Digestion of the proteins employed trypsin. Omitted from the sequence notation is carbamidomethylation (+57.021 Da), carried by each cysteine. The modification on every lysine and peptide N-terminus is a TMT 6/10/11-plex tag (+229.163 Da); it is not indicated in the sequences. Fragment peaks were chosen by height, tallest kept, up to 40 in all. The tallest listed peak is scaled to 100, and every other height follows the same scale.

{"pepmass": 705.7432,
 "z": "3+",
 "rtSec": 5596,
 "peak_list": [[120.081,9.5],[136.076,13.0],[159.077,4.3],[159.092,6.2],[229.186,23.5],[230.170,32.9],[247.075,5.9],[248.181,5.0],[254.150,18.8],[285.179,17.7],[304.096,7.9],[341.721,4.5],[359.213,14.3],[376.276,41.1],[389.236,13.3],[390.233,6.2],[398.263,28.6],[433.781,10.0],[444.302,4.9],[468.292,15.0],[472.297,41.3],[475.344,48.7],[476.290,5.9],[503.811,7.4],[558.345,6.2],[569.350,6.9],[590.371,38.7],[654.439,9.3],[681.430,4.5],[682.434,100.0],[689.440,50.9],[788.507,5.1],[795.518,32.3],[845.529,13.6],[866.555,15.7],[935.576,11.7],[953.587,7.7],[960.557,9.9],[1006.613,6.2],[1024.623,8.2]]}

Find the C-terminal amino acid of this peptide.
It is lysine (K).

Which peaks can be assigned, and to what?
y1+ 376.276; y2+ 475.344; y3+ 590.371; y4+ 689.440; y5+ 788.507; y6+ 845.529; y7+ 960.557; b1+ 359.213; b2+ 472.297; b3+ 569.350; b4+ 682.434; b5+ 795.518; b6+ 866.555; b7+ 953.587; b8+ 1024.623; b7-H2O+ 935.576; b8-H2O+ 1006.613; a2+ 444.302; a4+ 654.439; int(AS) 159.077; int(MD) 247.075; int(MDG) 304.096; tag ion 230.170

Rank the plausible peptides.
EIPILASAMDGVVDVK 99%

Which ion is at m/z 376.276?
m/z: 376.276 | Ion: y1+ | Description: the last residue (K), charge 1+